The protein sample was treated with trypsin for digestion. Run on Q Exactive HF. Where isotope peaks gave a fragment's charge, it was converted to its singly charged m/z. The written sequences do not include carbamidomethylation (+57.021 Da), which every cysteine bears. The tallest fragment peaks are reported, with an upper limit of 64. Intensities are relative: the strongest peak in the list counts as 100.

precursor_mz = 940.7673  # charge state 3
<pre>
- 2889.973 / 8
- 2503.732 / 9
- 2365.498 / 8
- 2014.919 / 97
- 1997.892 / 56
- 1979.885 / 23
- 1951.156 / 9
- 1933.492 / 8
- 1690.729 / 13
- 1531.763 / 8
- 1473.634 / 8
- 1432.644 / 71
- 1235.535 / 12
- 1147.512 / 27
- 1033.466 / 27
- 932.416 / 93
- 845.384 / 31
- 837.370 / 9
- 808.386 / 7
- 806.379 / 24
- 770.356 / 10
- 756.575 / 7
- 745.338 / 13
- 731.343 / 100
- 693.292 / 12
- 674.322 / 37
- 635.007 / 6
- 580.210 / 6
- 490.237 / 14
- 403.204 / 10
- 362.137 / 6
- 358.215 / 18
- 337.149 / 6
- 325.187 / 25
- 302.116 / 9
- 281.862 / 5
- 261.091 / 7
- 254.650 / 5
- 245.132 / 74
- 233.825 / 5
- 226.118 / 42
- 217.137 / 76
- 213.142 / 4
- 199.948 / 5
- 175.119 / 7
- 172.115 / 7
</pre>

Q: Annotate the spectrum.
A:
mz,ion
175.12,y_1 +R
403.20,y_3 +NN
490.24,y_4 +S
674.32,y_6 +PS
731.34,y_7 +G
845.38,y_8 +N
932.42,y_9 +S
1033.47,y_10 +T
1147.51,y_11 +N
1432.64,y_14 +PTS
745.34,y_15^2 +G
1690.73,y_17 +SN
2014.92,y_20 +PQV
245.13,b_2 +MI
358.22,b_3 +I
806.38,b_7
1997.89,y_20-NH3
217.14,a_2
226.12,internal PQ
261.09,internal ME
325.19,internal PQV
362.14,internal TME

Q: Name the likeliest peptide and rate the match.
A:
1. MIISTMEPQVSNGPTSNTSNGPSSNNR	secure

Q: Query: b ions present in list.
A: b2, b3 and b7.

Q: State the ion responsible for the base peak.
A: The signal at m/z 731.343 corresponds to y_7, namely the last 7 residues (GPSSNNR), charge 1+.